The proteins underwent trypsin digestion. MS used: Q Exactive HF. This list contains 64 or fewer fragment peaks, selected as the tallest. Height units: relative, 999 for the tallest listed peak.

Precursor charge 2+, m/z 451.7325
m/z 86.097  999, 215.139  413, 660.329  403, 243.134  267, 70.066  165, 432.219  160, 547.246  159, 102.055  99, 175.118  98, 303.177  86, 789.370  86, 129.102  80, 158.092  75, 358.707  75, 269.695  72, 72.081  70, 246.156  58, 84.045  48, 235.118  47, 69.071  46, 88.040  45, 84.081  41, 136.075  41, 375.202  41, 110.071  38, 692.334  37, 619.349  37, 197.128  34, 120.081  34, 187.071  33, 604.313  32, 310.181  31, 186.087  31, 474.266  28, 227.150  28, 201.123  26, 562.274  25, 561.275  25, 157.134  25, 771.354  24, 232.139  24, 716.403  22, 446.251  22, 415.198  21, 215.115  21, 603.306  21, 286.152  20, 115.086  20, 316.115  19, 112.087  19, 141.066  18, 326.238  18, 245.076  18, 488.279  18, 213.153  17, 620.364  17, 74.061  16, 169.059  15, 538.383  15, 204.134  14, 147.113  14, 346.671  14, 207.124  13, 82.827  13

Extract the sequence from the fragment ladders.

With a charge of 2+, the precursor at m/z 451.7325 amounts to 901.450 Da as a neutral molecule.

y series, reading in from the C-terminus, initial value water plus a proton (19.018):
y1 175.118: +156.100 = R
y2 232.139: +57.021 = G
y3 303.177: +71.038 = A
y4 432.219: +129.042 = E
y5 547.246: +115.027 = D
y6 660.329: +113.083 = L/I
y7 789.370: +129.041 = E
What remains between the final y ion and the whole peptide (MH+)? 113.09 = L/I

Assigned peptide IELDEAGR, theoretical mass 901.451 Da. The masses do not tell L from I, so that choice is not read from the ladders.

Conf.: very strong, 99%
Matched peaks: {"84.045": "immonium E-H2O", "86.097": "immonium L/I", "88.040": "immonium D", "102.055": "immonium E", "112.087": "immonium R-NH3", "158.092": "y1-NH3+", "175.118": "y1+", "215.115": "y2-NH3+", "215.139": "a2+", "232.139": "y2+", "243.134": "b2+", "245.076": "DE internal", "286.152": "y3-NH3+", "303.177": "y3+", "316.115": "DEA internal", "432.219": "y4+", "547.246": "y5+", "660.329": "y6+", "771.354": "y7-H2O+", "789.370": "y7+"}
Probable co-eluting peptide: RAFADGEDLEAR, charge 3, m/z 450.55; its peaks: y2+ 246.156, b4+ 446.251, y4+ 488.279, b5+ 561.275, y5+ 603.306